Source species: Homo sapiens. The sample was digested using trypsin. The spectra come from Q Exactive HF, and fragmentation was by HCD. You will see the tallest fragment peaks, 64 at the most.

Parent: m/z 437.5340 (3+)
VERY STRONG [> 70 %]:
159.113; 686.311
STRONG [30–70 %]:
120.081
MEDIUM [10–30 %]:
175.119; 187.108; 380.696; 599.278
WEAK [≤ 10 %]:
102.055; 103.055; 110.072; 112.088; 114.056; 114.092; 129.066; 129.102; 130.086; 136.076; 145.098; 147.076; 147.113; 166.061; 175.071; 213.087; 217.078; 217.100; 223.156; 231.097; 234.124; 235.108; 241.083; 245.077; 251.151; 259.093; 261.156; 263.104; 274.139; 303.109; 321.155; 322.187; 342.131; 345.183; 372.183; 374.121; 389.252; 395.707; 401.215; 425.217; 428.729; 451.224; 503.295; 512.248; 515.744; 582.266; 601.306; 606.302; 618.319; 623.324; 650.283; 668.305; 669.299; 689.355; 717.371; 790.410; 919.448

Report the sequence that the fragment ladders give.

Neutral precursor mass: 1309.580 Da, from m/z 437.5340 at charge 3+.

Stepping through the y ions from the C-terminus, beginning from water plus a proton (19.018):
y1 147.113: +128.095 = K
y(n) 261.156: +114.043 = possibly N, or G + G
y(n) 389.252: +128.096 = K
y(n) 503.295: +114.043 = N
y(n) 618.319: +115.024 = possibly D
y(n) 689.355: +71.036 = A
y(n) 790.410: +101.055 = T
y(n) 919.448: +129.038 = E
The whole peptide (MH+) lies 391.14 above the last y ion, matching a stretch that the mass alone does not identify

These steps get as far as <gap 391.14>ETA<gap 115.024>NK<gap 114.043>K, leaving the gaps open.

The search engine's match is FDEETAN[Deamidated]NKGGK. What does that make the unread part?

Gap 391.14 -> FDE (391.138)
Gap 115.024 -> N[Deamidated] (115.027)
Gap 114.043 -> GG (114.043)
Its calculated mass is 1309.579 Da, and the precursor gives 1309.580.

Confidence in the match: good, 90%
Could also be: FDEETANN[Deamidated]KGGK [speculative, 5%]
Fragment ions for the leading candidate:
120.081	imm(F)
187.108	y2-NH3
790.410	y8
129.102	y1-H2O
235.108	a2
689.355	y7
261.156	y3
618.319	y6
263.104	b2
102.055	imm(E)
515.744	y10-H2O++
503.295	y5
147.113	y1
582.266	y11++
395.707	y8++
451.224	y9-H2O++
130.086	y1-NH3
374.121	DEE internal
919.448	y9
389.252	y4
345.183	y7++